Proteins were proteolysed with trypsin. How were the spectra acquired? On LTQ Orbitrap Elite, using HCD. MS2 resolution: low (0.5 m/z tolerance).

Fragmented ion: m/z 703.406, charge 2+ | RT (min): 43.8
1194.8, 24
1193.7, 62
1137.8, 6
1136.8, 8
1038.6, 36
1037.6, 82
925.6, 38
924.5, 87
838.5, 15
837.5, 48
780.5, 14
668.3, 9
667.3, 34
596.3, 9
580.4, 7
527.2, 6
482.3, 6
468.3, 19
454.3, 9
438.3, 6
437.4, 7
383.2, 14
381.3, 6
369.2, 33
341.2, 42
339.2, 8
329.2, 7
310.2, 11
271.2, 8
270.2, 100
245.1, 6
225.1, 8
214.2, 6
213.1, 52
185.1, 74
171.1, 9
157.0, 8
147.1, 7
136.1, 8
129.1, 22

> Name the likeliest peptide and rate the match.
#1 VLGVLSGIAQSAYK (99%)

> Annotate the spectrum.
129.1	y1-H2O
136.1	immonium Y
147.1	y1
185.1	a2
213.1	b2
270.2	b3
310.2	y2
369.2	b4
381.3	y3
454.3	a5
468.3	y4
482.3	b5
596.3	y5
667.3	y6
668.3	y6 M+1
780.5	y7
837.5	y8
838.5	y8 M+1
924.5	y9
925.6	y9 M+1
1037.6	y10
1038.6	y10 M+1
1136.8	y11
1137.8	y11 M+1
1193.7	y12
1194.8	y12 M+1